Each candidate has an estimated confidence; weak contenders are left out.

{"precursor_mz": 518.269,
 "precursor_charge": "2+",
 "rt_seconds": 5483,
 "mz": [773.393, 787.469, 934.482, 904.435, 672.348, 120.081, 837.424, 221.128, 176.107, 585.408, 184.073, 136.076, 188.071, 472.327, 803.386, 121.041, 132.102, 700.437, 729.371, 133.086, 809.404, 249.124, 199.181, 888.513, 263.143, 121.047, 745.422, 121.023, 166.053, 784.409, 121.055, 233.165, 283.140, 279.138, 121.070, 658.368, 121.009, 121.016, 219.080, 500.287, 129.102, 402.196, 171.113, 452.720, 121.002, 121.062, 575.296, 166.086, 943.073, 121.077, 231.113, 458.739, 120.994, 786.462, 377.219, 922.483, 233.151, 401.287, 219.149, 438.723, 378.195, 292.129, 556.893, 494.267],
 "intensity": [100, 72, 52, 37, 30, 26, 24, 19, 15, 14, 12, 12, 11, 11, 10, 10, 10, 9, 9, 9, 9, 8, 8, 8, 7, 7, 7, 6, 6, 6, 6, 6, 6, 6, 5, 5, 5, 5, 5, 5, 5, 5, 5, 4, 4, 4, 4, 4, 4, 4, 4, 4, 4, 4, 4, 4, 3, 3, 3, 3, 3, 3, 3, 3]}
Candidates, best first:
- TPGRVFDML (70%)
- TPGRVFDMI (30%)
Leucine and isoleucine cannot be told apart here.
Identified fragments under the best match:
mz,ion
132.10,y1
263.14,y2
837.42,y7
934.48,y8
658.37,b6
773.39,b7
904.44,b8
452.72,b8²⁺
458.74,y8-H2O²⁺
494.27,b5-NH3
378.20,b7-H2O²⁺
171.11,a2
672.35,internal PGRVFD
120.08,imm. F

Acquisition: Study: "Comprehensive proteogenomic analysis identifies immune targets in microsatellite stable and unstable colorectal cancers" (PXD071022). Sample origin: Homo sapiens. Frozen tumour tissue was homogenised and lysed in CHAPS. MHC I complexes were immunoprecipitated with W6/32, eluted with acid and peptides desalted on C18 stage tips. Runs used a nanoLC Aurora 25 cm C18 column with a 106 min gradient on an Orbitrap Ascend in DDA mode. Recorded for this sample: material: primary tumor tissue (colon); clinical group: mucinous adenocarcinoma; extract: HLA class I peptides (W6/32 immunoprecipitation). Prep note: protease digestion skipped. The spectra were recorded on Orbitrap Ascend.